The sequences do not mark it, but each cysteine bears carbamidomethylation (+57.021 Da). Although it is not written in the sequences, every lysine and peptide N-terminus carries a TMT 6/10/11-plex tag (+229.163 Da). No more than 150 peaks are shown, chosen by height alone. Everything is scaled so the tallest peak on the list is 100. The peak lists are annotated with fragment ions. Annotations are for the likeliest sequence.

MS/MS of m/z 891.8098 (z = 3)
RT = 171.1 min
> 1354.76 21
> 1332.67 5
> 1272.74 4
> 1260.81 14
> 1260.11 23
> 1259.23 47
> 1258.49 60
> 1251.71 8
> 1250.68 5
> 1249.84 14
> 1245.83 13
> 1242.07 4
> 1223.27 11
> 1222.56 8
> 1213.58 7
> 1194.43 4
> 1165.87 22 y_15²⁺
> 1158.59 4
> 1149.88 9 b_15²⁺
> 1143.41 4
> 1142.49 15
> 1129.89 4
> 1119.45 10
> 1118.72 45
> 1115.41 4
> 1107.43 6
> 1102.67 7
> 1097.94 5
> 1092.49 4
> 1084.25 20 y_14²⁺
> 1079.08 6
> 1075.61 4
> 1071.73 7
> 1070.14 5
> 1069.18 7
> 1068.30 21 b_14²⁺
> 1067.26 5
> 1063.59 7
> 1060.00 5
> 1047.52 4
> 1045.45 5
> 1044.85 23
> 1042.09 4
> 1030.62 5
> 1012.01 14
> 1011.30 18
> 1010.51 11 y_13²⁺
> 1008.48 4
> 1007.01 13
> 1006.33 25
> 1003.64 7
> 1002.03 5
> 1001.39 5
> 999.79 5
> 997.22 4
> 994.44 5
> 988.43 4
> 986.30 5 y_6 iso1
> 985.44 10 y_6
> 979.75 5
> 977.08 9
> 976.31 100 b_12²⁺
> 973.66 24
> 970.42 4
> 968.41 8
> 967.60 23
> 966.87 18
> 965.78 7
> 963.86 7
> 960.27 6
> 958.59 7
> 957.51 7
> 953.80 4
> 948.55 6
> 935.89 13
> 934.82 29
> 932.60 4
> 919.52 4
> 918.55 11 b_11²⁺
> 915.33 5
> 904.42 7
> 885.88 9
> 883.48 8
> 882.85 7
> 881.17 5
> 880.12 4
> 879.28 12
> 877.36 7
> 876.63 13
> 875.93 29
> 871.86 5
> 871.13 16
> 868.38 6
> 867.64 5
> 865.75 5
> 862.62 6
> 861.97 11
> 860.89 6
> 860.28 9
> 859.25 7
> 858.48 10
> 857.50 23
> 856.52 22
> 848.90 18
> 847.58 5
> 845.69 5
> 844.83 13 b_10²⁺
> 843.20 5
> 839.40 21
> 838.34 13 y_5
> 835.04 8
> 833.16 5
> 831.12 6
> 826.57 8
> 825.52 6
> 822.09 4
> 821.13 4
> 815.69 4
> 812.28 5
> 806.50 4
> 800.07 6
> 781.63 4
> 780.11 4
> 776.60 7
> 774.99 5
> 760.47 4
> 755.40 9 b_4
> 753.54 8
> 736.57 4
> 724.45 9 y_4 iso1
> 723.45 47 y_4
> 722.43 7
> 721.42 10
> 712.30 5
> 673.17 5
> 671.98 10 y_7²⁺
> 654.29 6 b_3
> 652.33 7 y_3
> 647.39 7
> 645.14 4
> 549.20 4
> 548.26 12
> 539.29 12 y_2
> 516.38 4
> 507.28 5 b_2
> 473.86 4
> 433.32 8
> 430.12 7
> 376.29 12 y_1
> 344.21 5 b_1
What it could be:
1. NYFTMTQSEKFDAIYK, 0.99
Elemental formula: C115[13C]12H192N23[15N]3O34S; Monoisotopic mass: 2672.4129 Da; Bond coverage: 11 of 15; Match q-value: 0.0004; Protein's organism: Rattus norvegicus; Measured neutral mass: 2672.408 Da

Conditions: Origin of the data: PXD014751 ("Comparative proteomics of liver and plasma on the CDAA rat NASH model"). Organism: Rattus norvegicus. Sample conditions: strain: Han Wistar (RjHan:WI); time: 12 weeks on diet; diet: CDAA and CSAA animals mixed in one TMT plex. Digestion: trypsin. Instrument and fragmentation method: Orbitrap Fusion Lumos, CID. Fragment masses are of low resolution, good to about 0.5 m/z.